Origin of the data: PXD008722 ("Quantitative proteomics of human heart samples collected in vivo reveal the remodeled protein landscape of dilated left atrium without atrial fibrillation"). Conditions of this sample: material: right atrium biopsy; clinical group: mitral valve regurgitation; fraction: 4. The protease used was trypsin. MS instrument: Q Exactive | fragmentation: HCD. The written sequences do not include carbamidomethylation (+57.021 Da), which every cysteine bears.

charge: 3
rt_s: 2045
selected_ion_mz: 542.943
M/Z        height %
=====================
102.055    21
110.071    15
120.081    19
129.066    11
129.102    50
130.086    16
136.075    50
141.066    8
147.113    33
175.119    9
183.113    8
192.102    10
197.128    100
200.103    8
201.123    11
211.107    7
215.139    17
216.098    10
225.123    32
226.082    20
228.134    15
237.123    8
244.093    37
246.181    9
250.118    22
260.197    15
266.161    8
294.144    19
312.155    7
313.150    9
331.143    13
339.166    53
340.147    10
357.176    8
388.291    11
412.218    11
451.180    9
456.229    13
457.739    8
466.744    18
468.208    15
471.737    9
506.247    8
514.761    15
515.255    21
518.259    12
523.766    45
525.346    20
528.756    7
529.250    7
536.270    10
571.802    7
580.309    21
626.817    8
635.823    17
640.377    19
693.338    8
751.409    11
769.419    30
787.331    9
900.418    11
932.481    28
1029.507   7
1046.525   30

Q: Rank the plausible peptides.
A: (pyro)-QLNEINYEDHKLK
Confidence: near certain

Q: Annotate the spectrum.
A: [(197.128, "a2"), (339.166, "b3"), (136.075, "immonium Y"), (129.102, "y1-H2O"), (523.766, "y8++"), (244.093, "int(NE)"), (147.113, "y1"), (225.123, "b2"), (769.419, "y6"), (1046.525, "y8"), (932.481, "y7"), (515.255, "y8-NH3++"), (580.309, "y9++"), (102.055, "immonium E"), (226.082, "int(NE-H2O)"), (525.346, "y4"), (640.377, "y5"), (466.744, "y7++"), (635.823, "y10-H2O++"), (130.086, "y1-NH3"), (468.208, "b4"), (110.071, "immonium H"), (260.197, "y2"), (514.761, "y8-H2O++"), (228.134, "int(LN)"), (388.291, "y3"), (751.409, "y6-H2O"), (216.098, "int(NE-CO)"), (451.180, "b4-NH3"), (693.338, "y11-NH3++"), (266.161, "int(HK)"), (357.176, "int(LNE)"), (457.739, "y7-H2O++"), (1029.507, "y8-NH3")]

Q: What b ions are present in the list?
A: b2, b3 and b4.